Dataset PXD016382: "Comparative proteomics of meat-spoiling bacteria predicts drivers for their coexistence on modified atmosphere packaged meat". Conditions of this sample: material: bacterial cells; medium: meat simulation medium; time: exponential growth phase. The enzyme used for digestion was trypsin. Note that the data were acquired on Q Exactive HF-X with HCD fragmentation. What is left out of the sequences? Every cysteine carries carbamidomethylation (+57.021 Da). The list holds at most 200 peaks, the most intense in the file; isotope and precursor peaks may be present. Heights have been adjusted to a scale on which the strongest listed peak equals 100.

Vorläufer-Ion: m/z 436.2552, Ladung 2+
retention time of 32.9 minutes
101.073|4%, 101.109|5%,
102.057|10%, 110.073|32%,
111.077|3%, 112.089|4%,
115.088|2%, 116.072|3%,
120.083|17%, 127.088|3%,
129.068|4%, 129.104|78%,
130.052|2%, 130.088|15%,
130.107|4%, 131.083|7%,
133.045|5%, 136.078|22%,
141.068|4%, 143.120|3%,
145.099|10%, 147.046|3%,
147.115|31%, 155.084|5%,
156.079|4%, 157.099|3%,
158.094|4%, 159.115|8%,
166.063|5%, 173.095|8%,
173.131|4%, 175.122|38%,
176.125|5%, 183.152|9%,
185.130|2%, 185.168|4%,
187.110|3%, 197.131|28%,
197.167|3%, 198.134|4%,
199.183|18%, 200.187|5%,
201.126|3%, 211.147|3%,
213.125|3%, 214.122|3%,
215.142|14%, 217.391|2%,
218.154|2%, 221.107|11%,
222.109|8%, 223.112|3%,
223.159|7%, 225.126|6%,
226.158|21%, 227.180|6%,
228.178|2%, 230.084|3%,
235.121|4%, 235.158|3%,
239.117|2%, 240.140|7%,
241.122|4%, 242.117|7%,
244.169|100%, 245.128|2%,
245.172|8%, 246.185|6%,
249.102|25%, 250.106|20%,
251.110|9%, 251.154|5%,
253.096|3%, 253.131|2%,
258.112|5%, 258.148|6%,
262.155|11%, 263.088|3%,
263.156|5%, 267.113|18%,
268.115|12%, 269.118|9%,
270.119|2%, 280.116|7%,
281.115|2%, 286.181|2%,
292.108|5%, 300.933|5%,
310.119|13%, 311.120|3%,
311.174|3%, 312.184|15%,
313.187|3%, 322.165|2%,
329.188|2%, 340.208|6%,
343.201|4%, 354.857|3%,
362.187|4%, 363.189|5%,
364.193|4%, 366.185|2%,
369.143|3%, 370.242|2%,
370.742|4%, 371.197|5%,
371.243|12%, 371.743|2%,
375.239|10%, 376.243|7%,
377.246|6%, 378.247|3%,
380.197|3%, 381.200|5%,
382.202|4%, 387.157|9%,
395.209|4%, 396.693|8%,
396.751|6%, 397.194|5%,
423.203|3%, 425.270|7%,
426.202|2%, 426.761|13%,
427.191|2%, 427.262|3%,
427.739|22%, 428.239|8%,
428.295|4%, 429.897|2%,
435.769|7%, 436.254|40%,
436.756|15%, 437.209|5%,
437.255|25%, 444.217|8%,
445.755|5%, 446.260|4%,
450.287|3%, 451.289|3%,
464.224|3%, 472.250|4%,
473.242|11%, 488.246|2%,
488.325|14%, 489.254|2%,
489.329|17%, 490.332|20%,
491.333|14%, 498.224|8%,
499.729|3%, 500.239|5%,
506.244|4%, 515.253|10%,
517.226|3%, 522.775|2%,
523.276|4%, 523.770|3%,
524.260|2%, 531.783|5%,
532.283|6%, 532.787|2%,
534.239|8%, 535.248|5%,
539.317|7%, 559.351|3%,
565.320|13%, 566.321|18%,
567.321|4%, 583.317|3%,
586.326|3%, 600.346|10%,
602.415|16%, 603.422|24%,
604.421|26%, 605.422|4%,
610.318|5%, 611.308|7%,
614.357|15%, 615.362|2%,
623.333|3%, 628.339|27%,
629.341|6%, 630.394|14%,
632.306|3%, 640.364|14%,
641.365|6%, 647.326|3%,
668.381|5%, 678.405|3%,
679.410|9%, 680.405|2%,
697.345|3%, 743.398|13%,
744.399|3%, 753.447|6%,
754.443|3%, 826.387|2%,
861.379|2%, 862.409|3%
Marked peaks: 101.109: a1, 102.057: E immonium, 129.104: y1-H2O, 130.088: y1-NH3, 130.107: y1-H2O M+1, 147.115: y1, 226.158: y2-H2O, 240.140: b2-H2O, 241.122: b2-NH3, 244.169: y2, 245.172: y2 M+1, 258.112: internal ADA, 258.148: b2, 311.174: b3-H2O, 329.188: b3, 371.197: internal ADAI, 387.157: internal EADA, 426.202: b4-H2O, 427.191: b4-NH3, 427.739: prec-NH3²⁺, 428.239: prec-NH3²⁺ M+1, 428.295: y4, 436.254: prec²⁺, 436.756: prec²⁺ M+1, 444.217: b4, 498.224: b5-NH3, 515.253: b5, 600.346: a6, 610.318: b6-H2O, 611.308: b6-NH3, 614.357: y6, 615.362: y6 M+1, 628.339: b6, 629.341: b6 M+1, 743.398: y7, 744.399: y7 M+1
Ranked matches:
1. KEADAIPK (secure)
PTMs: none | Chemical formula: C38H66N10O13 | Theoretical neutral mass: 870.4811 Da | Mass error: +16.9 ppm | Bond coverage: 7 of 7 | Source protein: Pyruvate dehydrogenase E1 component subunit alpha (pdhA, A0A1D2LH44) | Position in protein: 333-340 | Cleavage: one end was not made by the enzyme | Residues the ladder does not order: none